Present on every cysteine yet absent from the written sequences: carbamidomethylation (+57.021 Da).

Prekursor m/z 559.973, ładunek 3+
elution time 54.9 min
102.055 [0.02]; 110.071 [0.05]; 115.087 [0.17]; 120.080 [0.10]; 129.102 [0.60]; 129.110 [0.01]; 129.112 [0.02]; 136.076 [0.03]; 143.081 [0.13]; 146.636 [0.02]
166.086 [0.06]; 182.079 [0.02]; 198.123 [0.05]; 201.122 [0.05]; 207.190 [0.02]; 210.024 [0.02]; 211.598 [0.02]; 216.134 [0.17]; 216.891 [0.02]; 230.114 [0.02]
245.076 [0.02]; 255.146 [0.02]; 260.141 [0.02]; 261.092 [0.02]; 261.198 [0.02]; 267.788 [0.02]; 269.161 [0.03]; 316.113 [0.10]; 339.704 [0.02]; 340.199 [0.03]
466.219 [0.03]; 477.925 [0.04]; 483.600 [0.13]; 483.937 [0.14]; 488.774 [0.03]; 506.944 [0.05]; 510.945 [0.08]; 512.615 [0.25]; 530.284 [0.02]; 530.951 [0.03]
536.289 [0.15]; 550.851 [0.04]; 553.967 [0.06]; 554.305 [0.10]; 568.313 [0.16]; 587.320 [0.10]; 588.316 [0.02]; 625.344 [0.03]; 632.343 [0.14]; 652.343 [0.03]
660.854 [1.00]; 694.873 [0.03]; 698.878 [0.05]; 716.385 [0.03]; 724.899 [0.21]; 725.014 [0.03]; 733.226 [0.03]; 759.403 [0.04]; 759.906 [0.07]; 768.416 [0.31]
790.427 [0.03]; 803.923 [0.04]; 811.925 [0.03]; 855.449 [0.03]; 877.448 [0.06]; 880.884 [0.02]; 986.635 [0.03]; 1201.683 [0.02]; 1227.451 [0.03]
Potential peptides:
1) AASKGQGALSERLRSF [99%]
Monoisotopic mass: 1676.8958 Da
Bonds covered: 8 of 15
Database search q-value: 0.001
Marked peaks: 166.086 -> y1, 339.704 -> y5++, 568.313 -> y10++, 632.343 -> y11++, 660.854 -> y12++, 724.899 -> y13++, 483.600 -> y13+++, 768.416 -> y14++, 512.615 -> y14+++, 536.289 -> y15+++, 143.081 -> b2, 230.114 -> b3, 877.448 -> y7-NH3, 652.343 -> y12-NH3++, 716.385 -> y13-NH3++, 759.906 -> y14-NH3++, 340.199 -> b4-H2O, 115.087 -> a2, 553.967 -> precursor-H2O+++, 198.123 -> internal-SK-H2O, 201.122 -> internal-LS, 216.134 -> internal-SK, 102.055 -> E immonium, 120.080 -> F immonium, 129.112 -> R immonium, 483.937 -> y13+++ iso1, 554.305 -> precursor-H2O+++ iso1

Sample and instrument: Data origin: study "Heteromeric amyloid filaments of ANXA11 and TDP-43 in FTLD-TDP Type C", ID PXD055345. The material is from Homo sapiens. Sarkosyl-insoluble filaments, HFIP disassembly, urea, reduction/alkylation, chymotrypsin digestion, STAGE-tip fractionation (5-60% MeCN), nanoLC C18, Q Exactive Plus, DDA top15. Recorded for this sample: material: prefrontal cortex, sarkosyl-insoluble filament extract; clinical group: FTLD-TDP type C; extract: sarkosyl-insoluble, chymotrypsin digest; fraction: 5. The protease used was chymotrypsin. For these measurements the instrument was Q Exactive Plus and fragmentation was done by HCD.